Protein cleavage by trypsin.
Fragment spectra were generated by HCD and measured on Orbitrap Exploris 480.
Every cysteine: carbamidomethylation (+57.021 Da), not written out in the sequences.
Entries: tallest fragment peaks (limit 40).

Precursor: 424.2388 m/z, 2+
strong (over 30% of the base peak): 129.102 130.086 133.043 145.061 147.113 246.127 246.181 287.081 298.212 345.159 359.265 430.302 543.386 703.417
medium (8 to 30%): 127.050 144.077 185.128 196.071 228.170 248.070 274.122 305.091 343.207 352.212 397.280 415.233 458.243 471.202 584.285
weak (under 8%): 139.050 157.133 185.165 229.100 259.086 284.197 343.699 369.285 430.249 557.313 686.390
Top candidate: GSCLALVK, probability 0.99
Calculated mass: 846.4633 Da
Precursor mass error: -0.3 ppm
Backbone bonds with an ion: 6 of 7
Neutral mass: 846.463 Da
Termini: one end was not made by the enzyme
Order not shown by the fragments: G1-S2
Annotation: 127.050: b2-H2O; 129.102: y1-H2O; 130.086: y1-NH3; 133.043: imm C(cam); 145.061: b2; 147.113: y1; 157.133: internal LA-CO; 185.128: internal LA; 228.170: y2-H2O; 246.127: internal CL-CO; 246.181: y2; 248.070: internal SC; 274.122: internal CL; 284.197: internal ALV; 287.081: b3-H2O; 298.212: internal LAL; 305.091: b3; 343.699: y6-NH3(2+); 345.159: internal CLA; 352.212: y6(2+); 359.265: y3; 397.280: internal LALV; 415.233: p-H2O(2+); 430.302: y4; 458.243: internal CLAL; 471.202: b5-H2O; 543.386: y5; 584.285: b6-H2O; 686.390: y6-NH3; 703.417: y6